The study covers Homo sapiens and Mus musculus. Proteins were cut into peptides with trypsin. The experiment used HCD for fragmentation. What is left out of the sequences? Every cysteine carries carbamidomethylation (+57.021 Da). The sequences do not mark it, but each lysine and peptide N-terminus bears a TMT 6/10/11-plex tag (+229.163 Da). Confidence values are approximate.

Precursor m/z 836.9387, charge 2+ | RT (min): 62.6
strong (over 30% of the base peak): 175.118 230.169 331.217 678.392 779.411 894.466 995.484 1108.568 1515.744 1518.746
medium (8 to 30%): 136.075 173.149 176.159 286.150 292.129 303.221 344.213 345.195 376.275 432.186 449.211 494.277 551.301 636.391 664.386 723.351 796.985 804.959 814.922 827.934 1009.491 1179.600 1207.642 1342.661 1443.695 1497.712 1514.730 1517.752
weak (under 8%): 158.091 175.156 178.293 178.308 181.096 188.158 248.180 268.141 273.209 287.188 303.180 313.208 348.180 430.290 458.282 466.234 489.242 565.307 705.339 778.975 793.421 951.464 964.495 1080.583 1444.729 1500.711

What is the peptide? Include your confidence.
{"TYGLDTDLVYQR": "very high, 99%"}

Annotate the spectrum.
136.075 (immonium Y), 158.091 (y1-17), 175.118 (y1), 230.169 (whole tag), 286.150 (y2-17), 292.129 (int. YQ), 303.180 (y2), 303.221 (a1), 331.217 (b1), 449.211 (y3-17), 494.277 (b2), 551.301 (b3), 565.307 (y4), 636.391 (a4), 664.386 (b4), 678.392 (y5), 779.411 (b5), 793.421 (y6), 827.934 (p-18^2), 894.466 (y7), 995.484 (b7), 1009.491 (y8), 1108.568 (b8), 1179.600 (y10), 1207.642 (b9), 1342.661 (y11)

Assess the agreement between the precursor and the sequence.
Using the theoretical m/z of 836.9408, one obtains an error of -2.5 ppm.